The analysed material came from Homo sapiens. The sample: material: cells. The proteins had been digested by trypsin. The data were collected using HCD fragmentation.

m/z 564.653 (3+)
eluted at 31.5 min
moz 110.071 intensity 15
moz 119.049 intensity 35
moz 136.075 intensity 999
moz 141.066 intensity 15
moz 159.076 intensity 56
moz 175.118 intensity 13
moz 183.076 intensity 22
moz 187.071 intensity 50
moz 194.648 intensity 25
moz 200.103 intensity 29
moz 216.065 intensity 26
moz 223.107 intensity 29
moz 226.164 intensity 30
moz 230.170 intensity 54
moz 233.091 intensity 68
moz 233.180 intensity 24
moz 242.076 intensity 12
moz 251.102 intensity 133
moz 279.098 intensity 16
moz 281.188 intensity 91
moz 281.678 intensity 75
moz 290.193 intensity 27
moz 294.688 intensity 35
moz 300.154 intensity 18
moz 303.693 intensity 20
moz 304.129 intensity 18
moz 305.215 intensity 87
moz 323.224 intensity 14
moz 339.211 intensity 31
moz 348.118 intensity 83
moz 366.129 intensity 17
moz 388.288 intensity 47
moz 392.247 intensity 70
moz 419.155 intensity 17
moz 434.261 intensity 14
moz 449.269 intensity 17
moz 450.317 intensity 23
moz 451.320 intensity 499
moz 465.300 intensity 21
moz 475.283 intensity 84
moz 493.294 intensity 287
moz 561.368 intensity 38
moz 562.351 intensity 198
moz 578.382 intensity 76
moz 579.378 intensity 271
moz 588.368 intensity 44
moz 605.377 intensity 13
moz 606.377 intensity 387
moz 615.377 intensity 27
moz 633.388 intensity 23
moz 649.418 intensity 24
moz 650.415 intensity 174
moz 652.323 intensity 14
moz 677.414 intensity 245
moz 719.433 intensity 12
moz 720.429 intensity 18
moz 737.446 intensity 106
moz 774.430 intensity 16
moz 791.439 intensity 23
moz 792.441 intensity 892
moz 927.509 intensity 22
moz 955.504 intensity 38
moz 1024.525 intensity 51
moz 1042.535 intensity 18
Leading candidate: [TMTpro]-STLADYSAQK[TMTpro] (confidence 99%)
Mods: a TMTpro tag on the N-terminus and a TMTpro tag on K10
Bond coverage: 9 of 9
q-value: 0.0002
Species: Homo sapiens
Annotation: 451.320 = y1 | 226.164 = y1(2+) | 579.378 = y2 | 290.193 = y2(2+) | 650.415 = y3 | 737.446 = y4 | 392.247 = b1 | 493.294 = b2 | 606.377 = b3 | 677.414 = b4 | 792.441 = b5 | 955.504 = b6 | 1042.535 = b7 | 561.368 = y2-H2O | 562.351 = y2-NH3 | 281.678 = y2-NH3(2+) | 633.388 = y3-NH3 | 719.433 = y4-H2O | 475.283 = b2-H2O | 588.368 = b3-H2O | 774.430 = b5-H2O | 1024.525 = b7-H2O | 465.300 = a2 | 578.382 = a3 | 649.418 = a4 | 927.509 = a6 | 141.066 = internal SA-H2O | 159.076 = internal SA | 187.071 = internal AD | 200.103 = internal AQ | 223.107 = internal YS-CO | 233.091 = internal YS-H2O | 251.102 = internal YS | 279.098 = internal DY | 300.154 = internal LAD | 348.118 = internal DYS-H2O | 366.129 = internal DYS | 136.075 = imm(Y) | 305.215 = whole tag